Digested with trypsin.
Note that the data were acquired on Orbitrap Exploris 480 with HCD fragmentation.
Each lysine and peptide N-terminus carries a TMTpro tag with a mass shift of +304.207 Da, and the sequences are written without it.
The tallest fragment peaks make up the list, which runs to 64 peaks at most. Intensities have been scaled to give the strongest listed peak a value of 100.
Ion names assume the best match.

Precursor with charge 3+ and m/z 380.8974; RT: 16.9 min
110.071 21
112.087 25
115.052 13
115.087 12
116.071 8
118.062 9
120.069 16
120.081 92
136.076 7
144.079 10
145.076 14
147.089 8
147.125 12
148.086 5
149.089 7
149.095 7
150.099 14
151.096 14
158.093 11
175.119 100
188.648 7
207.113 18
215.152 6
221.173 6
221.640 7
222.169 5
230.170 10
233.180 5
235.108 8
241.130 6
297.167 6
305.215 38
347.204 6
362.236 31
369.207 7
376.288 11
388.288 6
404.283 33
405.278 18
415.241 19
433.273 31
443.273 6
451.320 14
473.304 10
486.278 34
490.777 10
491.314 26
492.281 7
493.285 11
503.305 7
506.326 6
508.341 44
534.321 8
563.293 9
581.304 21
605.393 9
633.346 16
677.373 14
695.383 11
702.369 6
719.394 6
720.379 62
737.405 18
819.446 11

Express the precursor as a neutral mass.
1139.670 Da, from (m/z − 1.00728) × 3.

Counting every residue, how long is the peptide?
7 residues in total.

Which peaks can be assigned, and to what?
y1 +R 175.119, y4 +ATR 503.305, y6 +SF 737.405, y6++ 369.207, b1 +V 404.283, b2 +S 491.314, y1-NH3 158.093, y3-NH3 415.241, y4-NH3 486.278, y5-NH3 633.346, y6-H2O 719.394, y6-NH3 720.379, b2-H2O 473.304, a1 376.288, SF-CO internal 207.113, SF internal 235.108, imm(R-NH3) 112.087, imm(F) 120.081, intact tag 305.215

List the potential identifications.
  VSFATRR	very high, 98%

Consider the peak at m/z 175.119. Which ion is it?
Peak m/z 175.119 -> y1: the last residue (R), charge 1+.

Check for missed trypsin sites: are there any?
Yes; the enzyme missed 1, after R6.

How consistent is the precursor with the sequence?
The error is -2.8 ppm, given a calculated m/z of 380.8985.